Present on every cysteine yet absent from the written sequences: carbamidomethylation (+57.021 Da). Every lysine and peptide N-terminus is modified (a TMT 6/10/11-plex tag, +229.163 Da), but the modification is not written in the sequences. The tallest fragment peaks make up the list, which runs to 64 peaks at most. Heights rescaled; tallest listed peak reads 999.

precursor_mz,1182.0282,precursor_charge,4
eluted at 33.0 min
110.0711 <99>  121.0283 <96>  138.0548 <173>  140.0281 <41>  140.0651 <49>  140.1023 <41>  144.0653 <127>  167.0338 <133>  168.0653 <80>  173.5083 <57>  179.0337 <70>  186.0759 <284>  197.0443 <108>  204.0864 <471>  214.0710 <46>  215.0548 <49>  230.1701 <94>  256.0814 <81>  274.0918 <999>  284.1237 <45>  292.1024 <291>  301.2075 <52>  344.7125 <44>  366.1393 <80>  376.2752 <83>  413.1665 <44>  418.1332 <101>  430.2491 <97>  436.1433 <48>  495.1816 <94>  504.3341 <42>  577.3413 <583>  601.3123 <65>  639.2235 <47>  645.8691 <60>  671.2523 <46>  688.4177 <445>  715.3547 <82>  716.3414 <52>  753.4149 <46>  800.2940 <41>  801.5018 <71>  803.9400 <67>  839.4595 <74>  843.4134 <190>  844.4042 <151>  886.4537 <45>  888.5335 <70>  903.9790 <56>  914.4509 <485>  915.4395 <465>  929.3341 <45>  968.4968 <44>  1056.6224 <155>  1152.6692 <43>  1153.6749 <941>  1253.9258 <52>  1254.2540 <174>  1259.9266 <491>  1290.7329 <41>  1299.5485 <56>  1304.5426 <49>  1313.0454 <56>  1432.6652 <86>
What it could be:
* AEGNNQAPGEEEEEEEEATNTHPPASLPSQK + O-linked sugar of composition HexNAc1Hex1NeuAc2 (+947.323 Da) (site open) (90%)
Ion assignments: y1 = 376.2752; y2 = 504.3341; y4 = 688.4177; y4^2 = 344.7125; y5 = 801.5018; y6 = 888.5335; y8 = 1056.6224; y9 = 1153.6749; y9^2 = 577.3413; y10 = 1290.7329; y10^2 = 645.8691; y12^2 = 753.4149; y13^2 = 803.9400; y14^2 = 839.4595; y15^2 = 903.9790; y16^2 = 968.4968; y24^2 = 1432.6652; b1 = 301.2075; b2 = 430.2491; b4 = 601.3123; b5 = 715.3547; b6 = 843.4134; b7 = 914.4509; b22^2 = 1313.0454; b22-17^2 = 1304.5426; a7 = 886.4537; HexNAc fragment oxonium = 138.0548; HexNAc fragment oxonium = 144.0653; HexNAc-2H2O oxonium = 168.0653; HexNAc-H2O oxonium = 186.0759; HexNAc oxonium = 204.0864; NeuAc-H2O oxonium = 274.0918; NeuAc oxonium = 292.1024; HexHexNAc oxonium = 366.1393; Y0^3 = 1259.9266; internal PGE = 284.1237; internal PGEE = 413.1665; internal PGEEEE = 671.2523; immonium H = 110.0711; whole tag = 230.1701

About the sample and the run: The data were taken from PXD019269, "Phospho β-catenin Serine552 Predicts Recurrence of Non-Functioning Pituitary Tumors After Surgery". Taxonomy: Homo sapiens. Conditions of this sample: material: pituitary tumour tissue; clinical group: non-functioning pituitary tumour; extract: TiO2 phosphopeptide enrichment; tmt channels: non-invasive/non-recurrent (126), invasive (127, 129), recurrent (130); fraction: bRPLC fraction 3. Digestion of the proteins employed trypsin. These are HCD spectra acquired on LTQ Orbitrap.